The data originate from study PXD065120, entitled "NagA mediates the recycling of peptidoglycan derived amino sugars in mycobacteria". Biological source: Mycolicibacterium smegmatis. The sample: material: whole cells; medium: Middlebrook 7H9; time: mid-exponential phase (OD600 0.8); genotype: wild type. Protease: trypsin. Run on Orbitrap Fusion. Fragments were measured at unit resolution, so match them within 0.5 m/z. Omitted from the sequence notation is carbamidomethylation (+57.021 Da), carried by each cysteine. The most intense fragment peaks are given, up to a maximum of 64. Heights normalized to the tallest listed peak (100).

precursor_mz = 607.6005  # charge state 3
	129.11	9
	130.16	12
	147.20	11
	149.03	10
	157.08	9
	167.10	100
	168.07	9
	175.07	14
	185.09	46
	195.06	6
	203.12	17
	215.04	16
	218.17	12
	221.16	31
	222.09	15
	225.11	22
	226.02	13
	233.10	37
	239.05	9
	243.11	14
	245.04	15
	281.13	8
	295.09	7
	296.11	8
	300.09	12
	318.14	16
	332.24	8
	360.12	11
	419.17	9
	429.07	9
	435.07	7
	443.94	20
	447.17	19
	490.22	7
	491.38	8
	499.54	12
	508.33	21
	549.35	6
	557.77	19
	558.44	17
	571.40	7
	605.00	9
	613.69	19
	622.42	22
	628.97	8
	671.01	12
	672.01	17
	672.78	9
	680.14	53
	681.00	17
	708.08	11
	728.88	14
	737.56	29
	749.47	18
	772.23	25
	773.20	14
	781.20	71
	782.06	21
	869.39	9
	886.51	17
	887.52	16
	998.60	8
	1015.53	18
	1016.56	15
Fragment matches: 147.20 (y1), 218.17 (y2), 332.24 (y3), 167.10 (y3++), 749.47 (y6), 886.51 (y7), 443.94 (y7++), 1015.53 (y8), 508.33 (y8++), 557.77 (y9++), 622.42 (y10++), 680.14 (y11++), 737.56 (y12++), 781.20 (y13++), 672.01 (b11++), 129.11 (y1-H2O), 130.16 (y1-NH3), 998.60 (y8-NH3), 243.11 (b2-H2O), 233.10 (a2)
Sequence: EMSDDEVEHNRFNAK [almost certain]
Mods: none | Formula: C74H113N23O29S | Calculated monoisotopic mass: 1819.7795 Da | Matched intensity: 46% | Backbone bonds with an ion: 12 of 14 | Protein: Siderophore binding protein (MSMEG_5191, A0R2Q0) | Residues: 146-160 | Observed mass: 1819.780 Da | Residues the ladder does not order: E1-M2, N10-R11